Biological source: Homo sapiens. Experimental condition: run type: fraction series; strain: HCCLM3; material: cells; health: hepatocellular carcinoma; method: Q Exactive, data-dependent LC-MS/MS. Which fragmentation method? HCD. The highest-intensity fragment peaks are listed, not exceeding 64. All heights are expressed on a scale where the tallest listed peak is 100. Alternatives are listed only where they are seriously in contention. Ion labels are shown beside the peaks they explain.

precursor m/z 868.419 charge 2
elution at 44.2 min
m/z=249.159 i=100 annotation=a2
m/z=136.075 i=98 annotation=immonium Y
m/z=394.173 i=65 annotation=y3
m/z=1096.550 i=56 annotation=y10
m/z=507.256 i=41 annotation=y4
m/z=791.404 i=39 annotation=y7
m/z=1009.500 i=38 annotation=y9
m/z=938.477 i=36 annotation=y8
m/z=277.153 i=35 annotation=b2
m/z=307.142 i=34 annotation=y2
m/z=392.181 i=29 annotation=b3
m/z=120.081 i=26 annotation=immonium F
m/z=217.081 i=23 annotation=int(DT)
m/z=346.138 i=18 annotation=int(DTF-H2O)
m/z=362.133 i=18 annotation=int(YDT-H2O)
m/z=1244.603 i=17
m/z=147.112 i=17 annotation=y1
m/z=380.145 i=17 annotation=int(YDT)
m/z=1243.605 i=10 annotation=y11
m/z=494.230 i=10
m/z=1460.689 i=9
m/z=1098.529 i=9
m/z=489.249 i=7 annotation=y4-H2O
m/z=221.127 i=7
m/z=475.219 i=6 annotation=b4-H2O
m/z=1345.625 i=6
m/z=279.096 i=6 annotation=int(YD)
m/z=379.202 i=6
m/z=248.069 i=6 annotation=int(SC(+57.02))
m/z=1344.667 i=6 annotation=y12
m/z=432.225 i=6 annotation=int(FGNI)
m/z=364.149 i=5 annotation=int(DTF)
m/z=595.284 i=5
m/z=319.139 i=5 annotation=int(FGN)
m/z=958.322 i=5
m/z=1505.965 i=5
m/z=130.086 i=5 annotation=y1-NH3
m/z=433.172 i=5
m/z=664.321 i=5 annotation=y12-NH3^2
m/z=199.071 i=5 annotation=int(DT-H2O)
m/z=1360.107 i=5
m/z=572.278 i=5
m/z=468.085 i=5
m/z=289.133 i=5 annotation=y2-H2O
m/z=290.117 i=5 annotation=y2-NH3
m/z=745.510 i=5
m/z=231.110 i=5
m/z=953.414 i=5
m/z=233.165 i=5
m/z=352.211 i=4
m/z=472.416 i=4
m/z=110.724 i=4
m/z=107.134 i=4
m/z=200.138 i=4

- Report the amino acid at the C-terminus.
  Lysine, written K.

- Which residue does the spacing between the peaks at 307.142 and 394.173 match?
  They sit 87.031 apart, and that matches serine (S) (residue mass 87.032).

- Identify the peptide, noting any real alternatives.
  LYDTFSAFGNILSC(+57.02)K
ID confidence: high

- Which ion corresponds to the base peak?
  The identity of the m/z 249.159 peak is a2: the first 2 residues (LY), charge 1+, minus CO.

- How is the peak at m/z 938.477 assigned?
  The peak at m/z 938.477 is y8: the last 8 residues (FGNILSCK), charge 1+.

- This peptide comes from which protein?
  Polyadenylate-binding protein 1 (PABPC1, P11940), residues 115 to 129 (shared; other genes: 1).

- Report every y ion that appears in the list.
  y1, y2, y3, y4, y7, y8, y9, y10, y11 and y12.